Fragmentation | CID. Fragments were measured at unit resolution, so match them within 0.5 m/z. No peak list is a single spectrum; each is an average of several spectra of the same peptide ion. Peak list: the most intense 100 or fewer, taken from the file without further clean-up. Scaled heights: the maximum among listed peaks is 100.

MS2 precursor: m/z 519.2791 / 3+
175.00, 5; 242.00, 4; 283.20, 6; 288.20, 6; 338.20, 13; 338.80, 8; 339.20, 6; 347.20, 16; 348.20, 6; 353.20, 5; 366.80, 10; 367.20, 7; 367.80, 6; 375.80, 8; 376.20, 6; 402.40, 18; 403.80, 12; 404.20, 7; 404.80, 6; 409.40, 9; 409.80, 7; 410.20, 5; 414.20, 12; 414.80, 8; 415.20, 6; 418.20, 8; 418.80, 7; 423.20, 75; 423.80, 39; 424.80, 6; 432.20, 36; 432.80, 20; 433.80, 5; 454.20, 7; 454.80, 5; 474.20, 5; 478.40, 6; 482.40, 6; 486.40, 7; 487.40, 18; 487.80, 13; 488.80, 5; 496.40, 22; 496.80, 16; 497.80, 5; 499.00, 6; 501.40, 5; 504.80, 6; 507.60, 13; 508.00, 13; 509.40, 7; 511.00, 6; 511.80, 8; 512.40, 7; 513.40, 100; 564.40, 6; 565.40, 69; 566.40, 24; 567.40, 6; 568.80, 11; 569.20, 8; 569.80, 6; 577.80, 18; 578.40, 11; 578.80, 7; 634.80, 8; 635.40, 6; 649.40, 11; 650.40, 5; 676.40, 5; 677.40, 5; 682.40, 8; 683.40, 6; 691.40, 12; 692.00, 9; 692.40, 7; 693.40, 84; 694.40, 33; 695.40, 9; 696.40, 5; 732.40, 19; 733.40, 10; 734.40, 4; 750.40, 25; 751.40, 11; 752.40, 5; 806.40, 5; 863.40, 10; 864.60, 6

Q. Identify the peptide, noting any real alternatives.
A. RESIYTIQYNIR
Match confidence: high

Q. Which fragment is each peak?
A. 513.40 is precursor-H2O 3+; 693.40 is y5; 423.20 is b7-H2O 2+; 565.40 is y4; 432.20 is b7 2+; 694.40 is y5 M+1; 750.40 is b6; 566.40 is y4 M+1; 496.40 is b8 2+; 732.40 is b6-H2O; 577.80 is b9 2+; 402.40 is y3; 487.40 is b8-H2O 2+; 347.20 is y5 2+; 403.80 is y6 2+; 691.40 is b11 2+ or y11-H2O 2+; 751.40 is b6 M+1; 568.80 is b9-H2O 2+; 649.40 is b5; 366.80 is b6-H2O 2+; 733.40 is b6-H2O M+1; 863.40 is b7; 375.80 is b6 2+; 486.40 is b4; 864.60 is b7 M+1; 288.20 is y2; 650.40 is b5 M+1